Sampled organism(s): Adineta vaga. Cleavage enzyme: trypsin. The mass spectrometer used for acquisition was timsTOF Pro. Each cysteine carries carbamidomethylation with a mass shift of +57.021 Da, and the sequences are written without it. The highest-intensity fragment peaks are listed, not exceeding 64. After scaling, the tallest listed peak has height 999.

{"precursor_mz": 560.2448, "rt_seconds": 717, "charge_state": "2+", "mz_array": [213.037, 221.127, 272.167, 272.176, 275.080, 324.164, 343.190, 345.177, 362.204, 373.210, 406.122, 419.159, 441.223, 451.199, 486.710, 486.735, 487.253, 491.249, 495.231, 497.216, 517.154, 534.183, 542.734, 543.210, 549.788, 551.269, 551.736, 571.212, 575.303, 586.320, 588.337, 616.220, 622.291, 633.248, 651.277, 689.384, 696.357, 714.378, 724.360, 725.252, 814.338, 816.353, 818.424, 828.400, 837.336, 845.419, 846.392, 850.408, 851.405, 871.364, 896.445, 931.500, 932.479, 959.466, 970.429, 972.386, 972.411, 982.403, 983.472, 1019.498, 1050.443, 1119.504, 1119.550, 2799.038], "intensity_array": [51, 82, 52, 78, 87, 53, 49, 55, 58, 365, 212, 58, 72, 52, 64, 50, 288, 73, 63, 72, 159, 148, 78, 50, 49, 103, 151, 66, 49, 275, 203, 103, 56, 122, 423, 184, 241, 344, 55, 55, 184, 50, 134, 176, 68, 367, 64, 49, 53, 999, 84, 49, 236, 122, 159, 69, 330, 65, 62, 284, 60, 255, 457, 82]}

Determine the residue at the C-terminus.
Lysine (K)

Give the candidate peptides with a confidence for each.
CNMQVNPEK
Conf.: 0.90

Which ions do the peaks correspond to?
845.419 y7 | 373.210 y3 | 714.378 y6 | 487.253 y4 | 586.320 y5 | 406.122 b3 | 828.400 y7-NH3 | 517.154 b4-NH3 | 551.736 parent-NH3++ | 534.183 b4 | 959.466 y8 | 633.248 b5 | 616.220 b5-NH3 | 275.080 b2

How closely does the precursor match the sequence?
m/z calculated: 560.2497. Resulting error: -8.8 ppm.

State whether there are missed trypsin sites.
None.